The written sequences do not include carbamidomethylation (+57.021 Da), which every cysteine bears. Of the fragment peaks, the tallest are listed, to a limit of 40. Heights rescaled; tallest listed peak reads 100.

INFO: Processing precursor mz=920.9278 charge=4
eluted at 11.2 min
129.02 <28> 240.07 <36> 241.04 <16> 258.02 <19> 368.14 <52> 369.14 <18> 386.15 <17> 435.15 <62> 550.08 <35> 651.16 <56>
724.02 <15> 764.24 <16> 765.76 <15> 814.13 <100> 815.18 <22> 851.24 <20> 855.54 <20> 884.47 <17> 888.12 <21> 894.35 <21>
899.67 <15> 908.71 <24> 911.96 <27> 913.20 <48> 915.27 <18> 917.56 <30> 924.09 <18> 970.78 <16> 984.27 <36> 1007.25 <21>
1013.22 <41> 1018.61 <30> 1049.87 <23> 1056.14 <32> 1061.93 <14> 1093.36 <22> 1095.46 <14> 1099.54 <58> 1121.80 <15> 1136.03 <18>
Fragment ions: y5 at 435.15 | y6 at 550.08 | y7 at 651.16 | y8 at 814.13 | y9 at 913.20 | y10 at 984.27 | y27 3+ at 1018.61 | b2 at 258.02 | b3 at 386.15 | y1-H2O at 129.02 | b2-H2O at 240.07 | b3-H2O at 368.14 | b14 2+ or b22 3+ at 899.67 | b3-H2O isotope at 369.14 | y8 isotope at 815.18
Proposed peptides: {"EQQLQQQQQQQQHHHQQFGSSQAVYTN[Deamidated]GSGSK": "90%"}
Mods: deamidation on N27 | Calculated monoisotopic mass: 3679.6748 Da | Precursor mass error: +2.0 ppm | Backbone bonds with an ion: 9 of 31

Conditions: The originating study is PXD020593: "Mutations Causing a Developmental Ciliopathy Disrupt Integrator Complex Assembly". Species listed for the study: Drosophila melanogaster and Homo sapiens. Sample details: strain: S2. Digested with trypsin. Analysis was carried out on Orbitrap Fusion. Fragment tolerance: 0.5 m/z.